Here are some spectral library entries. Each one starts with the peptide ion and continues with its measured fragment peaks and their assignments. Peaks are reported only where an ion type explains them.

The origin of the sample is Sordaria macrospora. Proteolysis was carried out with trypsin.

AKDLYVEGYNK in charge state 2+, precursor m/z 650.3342
129.102 100 y(1)-H2O
130.086 4 y(1)-NH3
136.075 8 Y immonium
147.113 7 y(1)
183.112 4 b(2)-NH3
200.139 20 b(2)
201.123 2 internal DL-CO
229.118 4 internal DL
244.128 6 y(2)-NH3
261.156 13 y(2)
277.154 1 internal LY
297.156 5 b(3)-H2O
315.166 16 b(3)
357.216 2 internal KDL
392.180 7 internal DLY
400.254 4 a(4)
424.218 5 y(3)
428.249 7 b(4)
449.204 1 internal YVEG
481.238 20 y(4)
491.248 3 internal DLYV
520.273 2 internal KDLY
563.319 4 a(5)
591.312 4 b(5)
592.273 4 y(5)-H2O
610.284 15 y(5)
614.818 6 y(10)^2
690.383 2 b(6)
692.323 2 y(6)-NH3
709.352 26 y(6)
819.428 1 b(7)
872.414 36 y(7)
968.476 2 y(8)-NH3
985.502 18 y(8)
1039.500 2 b(9)
1082.516 1 y(9)-H2O
1083.501 1 y(9)-NH3
1100.522 46 y(9)
Posterior probability: 0.99

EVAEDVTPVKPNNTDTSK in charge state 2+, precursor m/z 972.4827
197.129 4 internal PV
201.087 10 internal AE
201.123 16 a(2)
229.118 12 b(2)
234.145 11 y(2)
245.076 4 internal ED
282.144 7 b(3)-H2O
300.155 7 b(3)
316.114 20 internal AED
316.150 4 internal DVT
325.222 13 internal PVK
335.192 15 y(3)
411.190 4 b(4)-H2O
415.182 9 internal VAED
426.271 4 internal TPVK
429.196 6 b(4)
450.220 6 y(4)
516.231 5 a(5)
526.213 17 b(5)-H2O
544.221 20 b(5)
551.267 4 y(5)
615.297 8 a(6)
625.284 6 b(6)-H2O
643.292 13 b(6)
726.328 13 b(7)-H2O
744.341 13 b(7)
858.402 5 y(8)-H2O
859.383 9 y(8)-NH3
876.405 82 y(8)
987.479 4 y(9)-NH3
1004.498 23 y(9)
1182.606 10 y(11)-H2O
1200.621 100 y(11)
1284.644 9 y(12)-NH3
1301.668 38 y(12)
1400.729 6 y(13)
1401.732 10 y(13)+i
1515.764 6 y(14)
1516.767 9 y(14)+i
Posterior probability: 0.99

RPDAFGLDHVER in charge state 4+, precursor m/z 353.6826
110.072 9 H immonium
112.087 3 R-NH3 immonium
120.081 100 F immonium
143.118 23 internal GL-CO
157.108 1 y(1)-H2O
171.113 7 internal GL
175.119 17 y(1)
201.123 5 internal LD-CO
225.098 1 internal DH-CO
229.118 2 internal LD
237.134 2 b(2)-NH3
253.093 7 internal DH
254.160 10 b(2)
304.162 6 y(2)
328.161 7 y(5)^2
351.177 5 b(3)-H2O
369.189 60 b(3)
384.702 2 y(6)^2
403.230 22 y(3)
412.228 2 a(4)
413.214 15 y(7)^2
422.214 1 b(4)-H2O
423.199 2 b(4)-NH3
440.224 44 b(4)
486.747 2 y(8)^2
522.269 1 y(9)^2
540.288 36 y(4)
655.315 21 y(5)
825.413 5 y(7)
Posterior probability: 0.99

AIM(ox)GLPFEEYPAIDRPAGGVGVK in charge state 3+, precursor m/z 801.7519
185.128 8 b(2)
205.064 21 internal M(ox)G
217.133 14 internal PF-CO
245.128 13 internal PF
259.093 3 internal EE
261.126 3 internal IM(ox)
268.165 2 b(3)-CH4SO
277.117 1 internal FE
303.203 5 y(3)
318.148 27 internal IM(ox)G
325.188 2 b(4)-CH4SO
332.163 11 b(3)
361.190 4 a(4)
374.170 18 internal PFE
389.185 51 b(4)
406.161 3 internal FEE
422.157 2 internal EEY
438.271 9 b(5)-CH4SO
474.274 34 a(5)
502.267 9 b(5)
503.211 25 internal PFEE
516.315 2 y(6)
666.276 20 internal PFEEY
684.401 4 y(8)
700.387 3 y(14)^2
840.504 18 y(9)
942.989 2 y(18)-NH3^2
951.498 29 y(18)^2
955.535 6 y(10)
1068.603 4 y(11)
1139.645 6 y(12)
1236.708 100 y(13)
1399.763 17 y(14)
1528.795 9 y(15)
1657.845 20 y(16)
Posterior probability: 0.99